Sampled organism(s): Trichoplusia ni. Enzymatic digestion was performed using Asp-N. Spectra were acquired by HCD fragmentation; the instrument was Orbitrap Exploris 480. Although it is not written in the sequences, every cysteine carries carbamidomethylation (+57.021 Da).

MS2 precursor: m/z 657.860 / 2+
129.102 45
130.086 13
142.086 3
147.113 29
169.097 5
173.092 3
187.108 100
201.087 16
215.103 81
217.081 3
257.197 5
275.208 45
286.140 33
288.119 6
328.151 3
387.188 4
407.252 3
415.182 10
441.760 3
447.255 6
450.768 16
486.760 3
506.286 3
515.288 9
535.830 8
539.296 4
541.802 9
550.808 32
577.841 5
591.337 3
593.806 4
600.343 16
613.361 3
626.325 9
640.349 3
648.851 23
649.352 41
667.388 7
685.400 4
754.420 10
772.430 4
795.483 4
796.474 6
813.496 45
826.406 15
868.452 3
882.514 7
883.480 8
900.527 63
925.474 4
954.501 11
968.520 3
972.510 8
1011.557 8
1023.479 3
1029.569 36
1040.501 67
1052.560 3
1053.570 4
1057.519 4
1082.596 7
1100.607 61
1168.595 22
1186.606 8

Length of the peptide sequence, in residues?
It has 12 residues.

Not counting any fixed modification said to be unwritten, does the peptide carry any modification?
No modifications to list.

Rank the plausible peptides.
DVAESPLRGDKK 0.90

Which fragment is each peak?
187.108 a2+
215.103 b2+
1040.501 b10+
900.527 y8+
1100.607 y10+
813.496 y7+
129.102 y1-H2O+
275.208 y2+
1029.569 y9+
286.140 b3+
550.808 y10++
147.113 y1+
648.851 precursor-H2O++
1168.595 b11+
201.087 internal-AE
600.343 y11++
450.768 y8++
130.086 y1-NH3+
415.182 b4+
541.802 y10-H2O++
515.288 y9++
1011.557 y9-H2O+
667.388 internal-PLRGDK
882.514 y8-H2O+
1082.596 y10-H2O+
447.255 y4+
796.474 y7-NH3+
288.119 internal-AES
257.197 y2-H2O+
925.474 b9+
795.483 y7-H2O+
539.296 internal-PLRGD
387.188 a4+
173.092 internal-AE-CO
407.252 y7++
868.452 b8+
506.286 y9-H2O++
441.760 y8-H2O++
591.337 y11-H2O++
217.081 internal-ES
1023.479 b10-NH3+

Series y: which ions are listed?
y1, y2, y4, y7, y8, y9, y10 and y11.